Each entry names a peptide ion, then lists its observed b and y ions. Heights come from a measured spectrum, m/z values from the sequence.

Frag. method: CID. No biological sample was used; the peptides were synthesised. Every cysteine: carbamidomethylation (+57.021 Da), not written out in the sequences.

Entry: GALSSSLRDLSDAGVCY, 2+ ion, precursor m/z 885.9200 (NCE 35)
(329.182, 12) <b4>;
(342.112, 574) <y2>;
(416.214, 7) <b5>;
(441.180, 55) <y3>;
(444.233, 11) <b9^2>;
(498.202, 132) <y4>;
(503.246, 27) <b6>;
(544.291, 8) <b11^2>;
(569.239, 135) <y5>;
(578.259, 5) <y10^2>;
(601.804, 11) <b12^2>;
(616.330, 14) <b7>;
(634.801, 6) <y11^2>;
(637.323, 34) <b13^2>;
(665.833, 78) <b14^2>;
(678.317, 8) <y12^2>;
(684.266, 116) <y6>;
(715.368, 106) <b15^2>;
(721.833, 26) <y13^2>;
(765.349, 22) <y14^2>;
(771.298, 244) <y7>;
(772.431, 204) <b8>;
(795.383, 419) <b16^2>;
(857.409, 48) <y16^2>;
(887.458, 2) <b9>;
(999.409, 45) <y9>;
(1000.542, 424) <b10>;
(1087.574, 255) <b11>;
(1155.510, 80) <y10>;
(1202.601, 292) <b12>;
(1268.594, 32) <y11>;
(1273.638, 638) <b13>;
(1330.660, 149) <b14>;
(1355.626, 34) <y12>;
(1429.728, 999) <b15>;
(1442.658, 25) <y13>;
(1529.690, 11) <y14>;
(1589.759, 2) <b16>

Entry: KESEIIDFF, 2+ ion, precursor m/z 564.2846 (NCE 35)
(166.086, 177) <y1>;
(258.145, 17) <b2>;
(294.155, 6) <b5^2>;
(313.155, 300) <y2>;
(345.177, 15) <b3>;
(350.697, 8) <b6^2>;
(408.211, 52) <b7^2>;
(428.182, 372) <y3>;
(474.219, 90) <b4>;
(481.745, 377) <b8^2>;
(541.266, 379) <y4>;
(587.304, 467) <b5>;
(654.350, 77) <y5>;
(700.388, 999) <b6>;
(783.392, 6) <y6>;
(815.415, 646) <b7>;
(870.424, 12) <y7>;
(962.483, 879) <b8>;
(999.467, 3) <y8>

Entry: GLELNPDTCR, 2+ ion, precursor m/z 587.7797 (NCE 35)
(171.113, 25) <b2>;
(175.119, 6) <y1>;
(300.155, 120) <b3>;
(335.150, 23) <y2>;
(381.664, 17) <y6^2>;
(413.239, 153) <b4>;
(436.197, 29) <y3>;
(438.206, 14) <y7^2>;
(502.727, 123) <y8^2>;
(527.282, 359) <b5>;
(551.224, 24) <y4>;
(559.269, 29) <y9^2>;
(624.335, 7) <b6>;
(648.277, 999) <y5>;
(739.362, 13) <b7>;
(762.320, 418) <y6>;
(840.410, 14) <b8>;
(875.404, 163) <y7>;
(1000.440, 12) <b9>;
(1004.447, 30) <y8>

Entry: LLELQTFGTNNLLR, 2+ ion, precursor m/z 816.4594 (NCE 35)
(288.203, 70) <y2>;
(356.218, 151) <b3>;
(394.225, 3) <y7^2>;
(401.287, 54) <y3>;
(469.302, 113) <b4>;
(515.330, 115) <y4>;
(518.283, 2) <y9^2>;
(582.312, 14) <y10^2>;
(597.361, 168) <b5>;
(629.373, 239) <y5>;
(638.854, 78) <y11^2>;
(698.408, 181) <b6>;
(703.375, 135) <y12^2>;
(730.421, 341) <y6>;
(759.917, 21) <y13^2>;
(787.442, 999) <y7>;
(845.477, 217) <b7>;
(902.498, 138) <b8>;
(934.510, 574) <y8>;
(1003.546, 58) <b9>;
(1035.558, 704) <y9>;
(1117.589, 29) <b10>;
(1163.617, 367) <y10>;
(1231.632, 28) <b11>;
(1276.701, 156) <y11>;
(1344.716, 60) <b12>;
(1405.743, 52) <y12>;
(1457.800, 94) <b13>;
(1518.828, 1) <y13>

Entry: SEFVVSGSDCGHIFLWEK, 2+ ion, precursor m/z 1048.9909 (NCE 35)
(364.150, 179) <b3>;
(462.235, 279) <y3>;
(463.219, 216) <b4>;
(562.287, 102) <b5>;
(575.319, 156) <y4>;
(595.295, 27) <y9^2>;
(649.319, 102) <b6>;
(688.301, 128) <b13^2>;
(696.324, 71) <y11^2>;
(706.341, 73) <b7>;
(722.387, 577) <y5>;
(724.835, 69) <y12^2>;
(768.351, 187) <y13^2>;
(793.373, 72) <b8>;
(817.885, 420) <y14^2>;
(818.377, 420) <b15^2>;
(835.471, 203) <y6>;
(867.419, 414) <y15^2>;
(908.400, 110) <b9>;
(911.417, 162) <b16^2>;
(940.954, 373) <y16^2>;
(972.530, 138) <y7>;
(975.938, 194) <b17^2>;
(1029.552, 166) <y8>;
(1125.452, 87) <b11>;
(1189.582, 464) <y9>;
(1262.511, 175) <b12>;
(1304.609, 272) <y10>;
(1375.595, 417) <b13>;
(1391.641, 276) <y11>;
(1448.663, 611) <y12>;
(1522.663, 195) <b14>;
(1535.695, 999) <y13>;
(1634.763, 387) <y14>;
(1635.747, 578) <b15>;
(1733.832, 33) <y15>;
(1821.827, 319) <b16>;
(1880.900, 5) <y16>;
(1950.869, 72) <b17>

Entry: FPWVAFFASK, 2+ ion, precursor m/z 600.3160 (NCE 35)
(234.145, 32) <y2>;
(245.128, 89) <b2>;
(300.163, 1) <y5^2>;
(305.182, 35) <y3>;
(385.216, 5) <y7^2>;
(431.208, 123) <b3>;
(452.250, 52) <y4>;
(478.255, 129) <y8^2>;
(526.782, 999) <y9^2>;
(530.276, 131) <b4>;
(670.356, 576) <y6>;
(748.382, 27) <b6>;
(769.424, 345) <y7>;
(895.450, 25) <b7>;
(955.504, 477) <y8>;
(966.487, 29) <b8>;
(1052.556, 51) <y9>;
(1053.519, 30) <b9>

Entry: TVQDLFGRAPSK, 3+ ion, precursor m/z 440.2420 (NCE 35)
(147.113, 2) <y1>;
(166.102, 1) <y3^2>;
(201.123, 135) <b2>;
(234.145, 1) <y2>;
(279.672, 1) <y5^2>;
(308.182, 10) <y6^2>;
(329.182, 11) <b3>;
(331.198, 3) <y3>;
(381.716, 19) <y7^2>;
(402.235, 3) <y4>;
(444.209, 1) <b4>;
(459.246, 1) <b8^2>;
(494.764, 1) <b9^2>;
(495.772, 94) <y9^2>;
(557.293, 4) <b5>;
(558.336, 2) <y5>;
(559.801, 999) <y10^2>;
(609.336, 40) <y11^2>;
(615.357, 6) <y6>;
(704.361, 1) <b6>;
(761.383, 1) <b7>;
(762.426, 2) <y7>;
(875.510, 1) <y8>;
(917.484, 1) <b8>;
(988.521, 1) <b9>;
(990.537, 1) <y9>